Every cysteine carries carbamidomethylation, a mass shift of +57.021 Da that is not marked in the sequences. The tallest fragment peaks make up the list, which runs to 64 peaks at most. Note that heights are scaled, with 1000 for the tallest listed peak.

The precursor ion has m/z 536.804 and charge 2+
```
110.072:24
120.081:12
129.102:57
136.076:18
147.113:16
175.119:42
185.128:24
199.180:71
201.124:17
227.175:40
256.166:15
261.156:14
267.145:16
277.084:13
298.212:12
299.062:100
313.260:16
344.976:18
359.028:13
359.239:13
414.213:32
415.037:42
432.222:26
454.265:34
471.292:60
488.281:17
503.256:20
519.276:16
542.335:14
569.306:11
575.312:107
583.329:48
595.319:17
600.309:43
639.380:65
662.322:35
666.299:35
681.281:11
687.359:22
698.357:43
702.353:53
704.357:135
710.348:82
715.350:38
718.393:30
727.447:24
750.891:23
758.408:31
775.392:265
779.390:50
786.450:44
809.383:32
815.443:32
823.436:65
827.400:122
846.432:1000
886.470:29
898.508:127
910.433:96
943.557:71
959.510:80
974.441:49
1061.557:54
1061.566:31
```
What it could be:
* LLAAESEALR | very strong, 99%
Molecular formula: C46H81N13O16
Calculated monoisotopic mass: 1071.5924 Da
Intensity explained: 48%
Cleavages seen: 8 of 9
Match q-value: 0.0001
Protein match: SAP domain-containing protein (CHLRE_15g635650v5, A0A0M5MUP5)
Organism: Chlamydomonas reinhardtii
Precursor neutral mass: 1071.593 Da
Residues the ladder does not order: A8-L9
Matched peaks: 175.12 y1+, 185.13 internal-LA, 199.18 a2+, 227.18 b2+, 256.17 internal-LAA, 298.21 b3+, 359.24 y3+, 488.28 y4+, 575.31 y5+, 704.36 y6+, 775.39 y7+, 846.43 y8+, 959.51 y9+

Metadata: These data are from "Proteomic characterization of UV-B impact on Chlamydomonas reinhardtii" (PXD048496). Source organism: Chlamydomonas reinhardtii. Cleaved with trypsin. Instrument used: Q Exactive HF.